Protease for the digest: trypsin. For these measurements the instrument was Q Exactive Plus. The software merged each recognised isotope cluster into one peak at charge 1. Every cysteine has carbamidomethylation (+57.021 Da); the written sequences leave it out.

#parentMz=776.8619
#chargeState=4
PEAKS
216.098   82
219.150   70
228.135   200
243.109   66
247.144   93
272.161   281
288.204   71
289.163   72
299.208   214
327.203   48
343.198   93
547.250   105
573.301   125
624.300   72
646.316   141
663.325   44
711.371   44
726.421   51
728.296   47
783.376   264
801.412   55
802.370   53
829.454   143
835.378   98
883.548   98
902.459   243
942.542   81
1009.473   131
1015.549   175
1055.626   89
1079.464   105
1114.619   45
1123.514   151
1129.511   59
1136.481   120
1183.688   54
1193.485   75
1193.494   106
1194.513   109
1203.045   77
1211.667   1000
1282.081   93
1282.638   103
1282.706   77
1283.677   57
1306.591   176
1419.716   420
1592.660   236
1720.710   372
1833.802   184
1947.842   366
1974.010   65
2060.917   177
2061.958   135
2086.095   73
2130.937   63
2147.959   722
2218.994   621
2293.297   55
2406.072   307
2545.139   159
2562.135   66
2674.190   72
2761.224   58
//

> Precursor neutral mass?
(m/z − 1.00728) × 4 = 3103.418 Da.

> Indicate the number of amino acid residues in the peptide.
29 residues.

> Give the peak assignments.
y2 +NR: 289.16
y4 +EE: 547.25
y5 +V: 646.32
y6 +H: 783.38
y8 +PE: 1009.47
y9 +N: 1123.51
y12^2+ +CGD: 728.30
y13 +H: 1592.66
y15 +GA: 1720.71
y16 +L: 1833.80
y17 +N: 1947.84
y18 +L: 2060.92
y19 +S: 2147.96
y20 +A: 2218.99
y21^2+ +W: 1203.05
y21^3+: 802.37
y23^2+ +GT: 1282.08
b3 +IGG: 228.14
b4 +V: 327.20
y19-NH3: 2130.94
y21-NH3^2+: 1194.51
y23-H2O: 2545.14
y24-NH3: 2674.19
y25-NH3: 2761.22
a4: 299.21
internal SQ: 216.10
internal ASL: 272.16

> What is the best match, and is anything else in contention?
IGGVSQGTWASLNLGAHCGDNPEHVEENR
Assignment confidence: 0.99